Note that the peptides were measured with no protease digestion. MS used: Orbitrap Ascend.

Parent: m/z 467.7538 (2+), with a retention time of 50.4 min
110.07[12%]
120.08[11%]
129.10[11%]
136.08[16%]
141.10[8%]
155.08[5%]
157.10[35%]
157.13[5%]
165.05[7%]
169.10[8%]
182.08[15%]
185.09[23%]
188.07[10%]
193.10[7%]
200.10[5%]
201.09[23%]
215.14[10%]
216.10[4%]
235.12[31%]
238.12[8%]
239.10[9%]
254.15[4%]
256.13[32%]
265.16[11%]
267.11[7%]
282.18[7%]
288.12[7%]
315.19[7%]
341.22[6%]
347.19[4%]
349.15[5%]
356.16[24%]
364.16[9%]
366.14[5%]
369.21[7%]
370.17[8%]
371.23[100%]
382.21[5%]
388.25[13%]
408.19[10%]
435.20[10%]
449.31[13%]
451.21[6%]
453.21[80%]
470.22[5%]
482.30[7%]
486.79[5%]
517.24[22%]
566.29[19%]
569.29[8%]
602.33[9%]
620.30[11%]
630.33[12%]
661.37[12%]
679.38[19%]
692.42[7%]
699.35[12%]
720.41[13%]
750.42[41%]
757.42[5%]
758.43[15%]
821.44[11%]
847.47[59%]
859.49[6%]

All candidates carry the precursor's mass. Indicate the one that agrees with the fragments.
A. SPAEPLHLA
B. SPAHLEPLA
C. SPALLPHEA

The answer is C, SPALLPHEA. b and y ions that find a matching peak: 5 for A, 5 for B and 10 for C.

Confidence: confident
Peaks accounted for: 110.07 imm H | 141.10 internal PA-CO | 157.10 a2 | 169.10 internal PA | 185.09 b2 | 201.09 y2-H2O | 235.12 internal PH | 238.12 b3-H2O | 256.13 b3 | 267.11 internal HE | 282.18 internal PAL | 341.22 a4 | 356.16 y3 | 364.16 internal PHE | 369.21 b4 | 435.20 y4-H2O | 453.21 y4 | 482.30 b5 | 566.29 y5 | 661.37 y6-H2O | 679.38 y6 | 750.42 y7 | 847.47 y8